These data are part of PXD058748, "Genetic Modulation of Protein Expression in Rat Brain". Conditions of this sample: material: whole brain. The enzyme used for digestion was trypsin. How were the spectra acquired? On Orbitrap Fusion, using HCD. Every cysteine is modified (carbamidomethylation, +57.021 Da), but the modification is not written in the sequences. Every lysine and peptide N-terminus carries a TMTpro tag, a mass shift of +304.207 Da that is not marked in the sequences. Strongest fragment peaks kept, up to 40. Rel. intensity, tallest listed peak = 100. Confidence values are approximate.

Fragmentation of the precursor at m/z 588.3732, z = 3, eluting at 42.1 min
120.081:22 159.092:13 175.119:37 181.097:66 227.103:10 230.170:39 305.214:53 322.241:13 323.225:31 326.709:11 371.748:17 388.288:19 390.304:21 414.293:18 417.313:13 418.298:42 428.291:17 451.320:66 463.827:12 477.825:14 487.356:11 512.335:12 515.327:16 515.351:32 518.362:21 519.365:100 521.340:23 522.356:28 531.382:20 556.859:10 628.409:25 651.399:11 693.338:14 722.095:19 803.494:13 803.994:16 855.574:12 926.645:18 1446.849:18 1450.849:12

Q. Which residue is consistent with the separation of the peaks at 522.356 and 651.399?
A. The gap equals 129.043 and corresponds to glutamate (E), which has a residue mass of 129.043.

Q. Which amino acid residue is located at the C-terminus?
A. The residue is lysine (K).

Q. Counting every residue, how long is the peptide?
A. The peptide is 11 residues long.

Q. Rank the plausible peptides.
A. RALPLVSAEAK
Posterior probability: 99%

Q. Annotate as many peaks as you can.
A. 305.21 -> intact tag; 323.23 -> b3^2; 371.75 -> b4^2; 428.29 -> b5^2; 451.32 -> y1; 477.83 -> b6^2; 512.34 -> b7-H2O^2; 515.33 -> b2-NH3; 521.34 -> b7^2; 522.36 -> y2; 556.86 -> b8^2; 628.41 -> b3-NH3; 651.40 -> y3; 855.57 -> b5

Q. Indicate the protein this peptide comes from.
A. F-actin monooxygenase (Mical3, A0A8I6A4K7), residues 1782 to 1792 (not unique: other genes encoding it, 1).